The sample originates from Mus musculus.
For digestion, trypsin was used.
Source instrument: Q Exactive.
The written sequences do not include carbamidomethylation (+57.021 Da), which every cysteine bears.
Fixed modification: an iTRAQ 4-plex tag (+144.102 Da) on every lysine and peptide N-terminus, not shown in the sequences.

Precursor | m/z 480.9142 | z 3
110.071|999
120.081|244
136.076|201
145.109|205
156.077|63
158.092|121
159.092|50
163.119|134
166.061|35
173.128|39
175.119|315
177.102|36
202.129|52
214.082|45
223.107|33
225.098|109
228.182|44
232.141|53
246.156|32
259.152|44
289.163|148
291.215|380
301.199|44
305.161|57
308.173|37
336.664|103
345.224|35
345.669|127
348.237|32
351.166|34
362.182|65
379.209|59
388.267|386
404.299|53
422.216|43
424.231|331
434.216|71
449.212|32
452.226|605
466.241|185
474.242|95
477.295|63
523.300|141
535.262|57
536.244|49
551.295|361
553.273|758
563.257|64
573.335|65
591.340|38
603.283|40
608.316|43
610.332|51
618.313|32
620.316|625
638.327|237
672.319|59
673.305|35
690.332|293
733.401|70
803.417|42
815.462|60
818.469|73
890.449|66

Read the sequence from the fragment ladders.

The precursor sits at m/z 480.9142 with charge 3+, so the neutral mass is 1439.721 Da.

y series read C-terminus first; origin at water plus a proton (19.018):
y1 175.119: +156.101 = R
y3 379.209: +204.090 = possibly F + G (order not shown)
y4 466.241: +87.032 = S
y5 553.273: +87.032 = S
y6 690.332: +137.059 = H
y7 803.417: +113.085 = L/I
y8 890.449: +87.032 = S
MH+ exceeds the last y ion by 550.28, corresponding to a gap, not read here

From the N-terminus, the b series, with one proton (1.007) as its origin:
b1 202.129: +201.122 = G with the terminal +144.10
b2 289.163: +87.034 = S
b3 452.226: +163.063 = Y
b4 551.295: +99.069 = V
b5 638.327: +87.032 = S

Putting the steps together: GSYVSLHSS[204.090 Da]R. This is not a full sequence. L = Leu or Ile.

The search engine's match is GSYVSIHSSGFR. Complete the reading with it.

204.090 Da is GF, whose residues add up to 204.090.
The whole peptide comes to 1439.728 Da, against 1439.721 measured.

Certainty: near certain
Ions assigned: {"110.071": "imm. H", "553.273": "y5", "620.316": "y11^2", "452.226": "b3", "551.295": "b4", "424.231": "a3", "175.119": "y1", "690.332": "y6", "120.081": "imm. F", "638.327": "b5", "145.109": "whole tag", "136.076": "imm. Y", "466.241": "y4", "289.163": "b2", "523.300": "a4", "345.669": "y6^2", "158.092": "y1-17", "225.098": "int(HS)", "336.664": "y6-18^2", "434.216": "b3-18", "733.401": "b6-18", "890.449": "y8", "362.182": "y3-17", "672.319": "y6-18", "379.209": "y3", "305.161": "y2-17", "535.262": "y5-18", "202.129": "b1", "610.332": "a5", "536.244": "y5-17", "803.417": "y7", "673.305": "y6-17", "449.212": "y4-17"}